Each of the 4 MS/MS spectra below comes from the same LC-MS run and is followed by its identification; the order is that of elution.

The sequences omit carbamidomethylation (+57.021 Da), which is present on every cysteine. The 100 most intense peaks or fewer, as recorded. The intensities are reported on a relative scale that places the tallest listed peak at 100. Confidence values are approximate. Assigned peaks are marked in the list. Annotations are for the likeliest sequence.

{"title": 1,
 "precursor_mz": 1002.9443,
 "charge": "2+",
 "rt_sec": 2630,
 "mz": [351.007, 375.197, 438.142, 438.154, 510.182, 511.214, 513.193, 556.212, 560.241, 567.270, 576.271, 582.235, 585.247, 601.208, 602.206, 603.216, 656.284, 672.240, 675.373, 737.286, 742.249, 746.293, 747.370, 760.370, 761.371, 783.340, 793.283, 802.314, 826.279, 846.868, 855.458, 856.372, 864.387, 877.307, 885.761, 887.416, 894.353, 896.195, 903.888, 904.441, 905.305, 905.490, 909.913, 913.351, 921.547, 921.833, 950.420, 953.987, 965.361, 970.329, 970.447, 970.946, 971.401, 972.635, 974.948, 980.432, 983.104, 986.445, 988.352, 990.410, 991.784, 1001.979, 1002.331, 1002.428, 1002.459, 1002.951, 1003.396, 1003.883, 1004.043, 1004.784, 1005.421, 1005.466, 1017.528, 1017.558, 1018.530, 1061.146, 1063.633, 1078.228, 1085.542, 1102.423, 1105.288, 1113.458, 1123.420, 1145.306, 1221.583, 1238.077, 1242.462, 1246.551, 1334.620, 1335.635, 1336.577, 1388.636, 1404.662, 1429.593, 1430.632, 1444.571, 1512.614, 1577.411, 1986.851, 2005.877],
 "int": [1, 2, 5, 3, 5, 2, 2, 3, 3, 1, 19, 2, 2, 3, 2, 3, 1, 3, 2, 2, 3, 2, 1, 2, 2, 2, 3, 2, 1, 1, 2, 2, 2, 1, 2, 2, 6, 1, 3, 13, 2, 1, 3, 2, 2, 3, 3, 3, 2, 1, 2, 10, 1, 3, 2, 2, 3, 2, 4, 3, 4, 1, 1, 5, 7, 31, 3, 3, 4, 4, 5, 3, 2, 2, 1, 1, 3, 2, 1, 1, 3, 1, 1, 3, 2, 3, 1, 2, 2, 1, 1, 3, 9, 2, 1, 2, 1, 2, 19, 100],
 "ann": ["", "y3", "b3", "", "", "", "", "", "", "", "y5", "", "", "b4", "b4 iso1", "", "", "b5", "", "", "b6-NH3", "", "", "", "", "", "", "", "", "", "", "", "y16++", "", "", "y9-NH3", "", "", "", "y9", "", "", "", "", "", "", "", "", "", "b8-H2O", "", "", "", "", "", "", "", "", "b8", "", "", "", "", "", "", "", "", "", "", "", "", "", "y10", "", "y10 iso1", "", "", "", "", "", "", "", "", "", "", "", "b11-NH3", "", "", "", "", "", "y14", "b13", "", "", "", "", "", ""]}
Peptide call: YNCYASNDLGTAVSNEAR
Confidence: 0.90
Could also be: none
PTMs: only the fixed ones
Molecular formula: C82H125N25O32S
Bonds covered: 8 of 17

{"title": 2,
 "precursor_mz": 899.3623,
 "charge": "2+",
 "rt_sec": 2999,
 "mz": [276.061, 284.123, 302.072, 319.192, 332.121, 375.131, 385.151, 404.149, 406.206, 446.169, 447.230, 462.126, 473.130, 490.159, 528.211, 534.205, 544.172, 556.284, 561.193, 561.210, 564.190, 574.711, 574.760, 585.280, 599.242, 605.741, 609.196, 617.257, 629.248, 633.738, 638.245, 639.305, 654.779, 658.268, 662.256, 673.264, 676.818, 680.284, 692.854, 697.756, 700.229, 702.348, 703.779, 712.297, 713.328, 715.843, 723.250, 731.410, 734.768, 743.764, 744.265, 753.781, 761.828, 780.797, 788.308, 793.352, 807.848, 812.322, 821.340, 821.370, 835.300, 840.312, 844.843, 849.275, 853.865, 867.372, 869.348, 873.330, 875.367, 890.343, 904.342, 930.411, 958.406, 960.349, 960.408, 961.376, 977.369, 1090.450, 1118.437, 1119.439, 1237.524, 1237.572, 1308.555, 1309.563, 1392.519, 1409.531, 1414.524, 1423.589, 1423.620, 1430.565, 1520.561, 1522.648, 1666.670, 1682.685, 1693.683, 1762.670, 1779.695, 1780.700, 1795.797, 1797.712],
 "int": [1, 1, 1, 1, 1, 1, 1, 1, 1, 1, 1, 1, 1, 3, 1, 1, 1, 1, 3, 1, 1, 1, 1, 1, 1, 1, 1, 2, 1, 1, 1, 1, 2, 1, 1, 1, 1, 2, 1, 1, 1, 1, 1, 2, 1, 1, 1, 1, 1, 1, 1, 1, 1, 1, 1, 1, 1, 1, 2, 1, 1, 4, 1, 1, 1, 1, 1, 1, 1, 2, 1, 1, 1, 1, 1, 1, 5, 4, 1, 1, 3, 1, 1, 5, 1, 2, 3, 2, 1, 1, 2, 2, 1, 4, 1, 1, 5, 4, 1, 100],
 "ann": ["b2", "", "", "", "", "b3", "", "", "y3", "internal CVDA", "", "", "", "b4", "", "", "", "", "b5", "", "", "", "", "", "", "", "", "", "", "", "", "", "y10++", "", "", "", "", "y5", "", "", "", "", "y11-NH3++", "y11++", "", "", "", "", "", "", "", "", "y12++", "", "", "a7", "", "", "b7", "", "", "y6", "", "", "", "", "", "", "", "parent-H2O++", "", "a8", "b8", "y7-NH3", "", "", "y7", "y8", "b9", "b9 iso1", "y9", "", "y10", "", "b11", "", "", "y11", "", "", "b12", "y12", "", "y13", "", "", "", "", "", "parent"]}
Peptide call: DCVDAFLHCCNQMK
Confidence: 0.99
Could also be: none
PTMs: only the fixed ones
Molecular formula: C72H112N22O24S4
Bonds covered: 11 of 13

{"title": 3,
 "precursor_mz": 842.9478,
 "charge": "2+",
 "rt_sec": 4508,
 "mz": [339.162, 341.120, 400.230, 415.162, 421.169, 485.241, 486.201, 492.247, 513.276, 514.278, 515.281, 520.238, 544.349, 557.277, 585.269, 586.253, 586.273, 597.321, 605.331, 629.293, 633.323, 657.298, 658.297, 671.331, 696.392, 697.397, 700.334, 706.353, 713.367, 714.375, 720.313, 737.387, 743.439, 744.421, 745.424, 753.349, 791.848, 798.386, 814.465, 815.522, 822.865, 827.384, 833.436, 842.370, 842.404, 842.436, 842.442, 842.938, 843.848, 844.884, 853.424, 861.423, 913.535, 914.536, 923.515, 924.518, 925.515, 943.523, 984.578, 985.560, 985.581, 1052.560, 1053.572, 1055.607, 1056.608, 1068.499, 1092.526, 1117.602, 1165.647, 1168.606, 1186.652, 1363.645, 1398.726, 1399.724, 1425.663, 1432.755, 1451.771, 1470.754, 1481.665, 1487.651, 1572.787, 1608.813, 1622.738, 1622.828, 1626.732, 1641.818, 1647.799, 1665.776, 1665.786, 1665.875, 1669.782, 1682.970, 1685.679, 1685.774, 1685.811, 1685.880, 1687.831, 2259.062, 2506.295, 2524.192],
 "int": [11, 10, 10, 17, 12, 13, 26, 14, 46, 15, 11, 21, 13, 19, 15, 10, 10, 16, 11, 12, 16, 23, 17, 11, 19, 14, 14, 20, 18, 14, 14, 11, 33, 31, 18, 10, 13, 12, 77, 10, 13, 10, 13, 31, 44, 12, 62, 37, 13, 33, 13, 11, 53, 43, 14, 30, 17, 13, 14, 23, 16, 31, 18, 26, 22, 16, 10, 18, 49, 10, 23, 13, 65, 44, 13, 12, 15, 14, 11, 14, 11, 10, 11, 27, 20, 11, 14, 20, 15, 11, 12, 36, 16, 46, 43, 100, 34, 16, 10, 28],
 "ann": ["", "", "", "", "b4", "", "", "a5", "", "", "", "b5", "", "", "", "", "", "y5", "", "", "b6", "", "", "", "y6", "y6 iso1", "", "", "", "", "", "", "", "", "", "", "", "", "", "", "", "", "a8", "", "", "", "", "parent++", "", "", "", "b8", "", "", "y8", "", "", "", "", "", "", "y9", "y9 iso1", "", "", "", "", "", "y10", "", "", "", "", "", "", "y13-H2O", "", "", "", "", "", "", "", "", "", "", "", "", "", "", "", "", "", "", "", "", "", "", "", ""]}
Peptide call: FSGEVIEVQVLYSSK
Confidence: 0.90
Could also be: none
PTMs: none
Molecular formula: C77H121N17O25
Bonds covered: 7 of 14
Another precursor seems to contribute: ITAPDMAAVAGAANVAIK [z=2] - 629.293 b6, 700.334 b7, 743.439 y8, 984.578 y11, 1186.652 y13, 1398.726 y15

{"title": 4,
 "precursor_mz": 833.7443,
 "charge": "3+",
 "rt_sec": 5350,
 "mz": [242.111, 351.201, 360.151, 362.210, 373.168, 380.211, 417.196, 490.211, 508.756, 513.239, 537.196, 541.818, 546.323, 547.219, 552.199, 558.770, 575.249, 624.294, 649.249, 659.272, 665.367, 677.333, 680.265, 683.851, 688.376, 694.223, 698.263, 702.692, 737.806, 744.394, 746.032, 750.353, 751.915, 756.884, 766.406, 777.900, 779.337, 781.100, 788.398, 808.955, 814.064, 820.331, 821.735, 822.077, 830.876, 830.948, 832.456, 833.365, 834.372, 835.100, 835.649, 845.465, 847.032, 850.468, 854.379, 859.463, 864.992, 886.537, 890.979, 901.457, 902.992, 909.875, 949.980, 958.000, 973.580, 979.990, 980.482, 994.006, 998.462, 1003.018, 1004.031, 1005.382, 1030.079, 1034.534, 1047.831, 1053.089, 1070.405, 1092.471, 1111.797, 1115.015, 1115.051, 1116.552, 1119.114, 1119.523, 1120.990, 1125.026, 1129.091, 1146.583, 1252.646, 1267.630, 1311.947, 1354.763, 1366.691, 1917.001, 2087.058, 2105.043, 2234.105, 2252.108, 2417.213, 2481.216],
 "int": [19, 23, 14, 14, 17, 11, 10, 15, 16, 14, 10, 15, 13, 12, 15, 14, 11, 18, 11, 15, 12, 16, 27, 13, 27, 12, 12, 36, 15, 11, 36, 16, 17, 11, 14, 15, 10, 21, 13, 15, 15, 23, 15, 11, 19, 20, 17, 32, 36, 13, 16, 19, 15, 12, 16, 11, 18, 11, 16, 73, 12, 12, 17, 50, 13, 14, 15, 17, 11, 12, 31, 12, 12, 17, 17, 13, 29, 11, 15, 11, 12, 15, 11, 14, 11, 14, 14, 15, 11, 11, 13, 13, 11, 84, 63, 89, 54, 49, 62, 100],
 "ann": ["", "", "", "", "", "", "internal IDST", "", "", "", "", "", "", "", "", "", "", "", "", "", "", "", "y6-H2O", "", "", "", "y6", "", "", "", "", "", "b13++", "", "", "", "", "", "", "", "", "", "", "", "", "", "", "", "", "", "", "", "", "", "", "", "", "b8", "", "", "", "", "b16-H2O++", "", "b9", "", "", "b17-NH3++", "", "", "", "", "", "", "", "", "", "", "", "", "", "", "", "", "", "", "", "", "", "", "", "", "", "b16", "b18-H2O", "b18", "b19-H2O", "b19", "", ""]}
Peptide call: KPGLYTIISHYTQWIDSTM(ox)TQ
Confidence: 0.90
Could also be: none
PTMs: oxidation on M19
Molecular formula: C113H171N27O35S
Bonds covered: 7 of 20

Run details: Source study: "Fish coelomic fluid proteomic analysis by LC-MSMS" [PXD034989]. The digestion used trypsin. Source instrument: timsTOF Pro.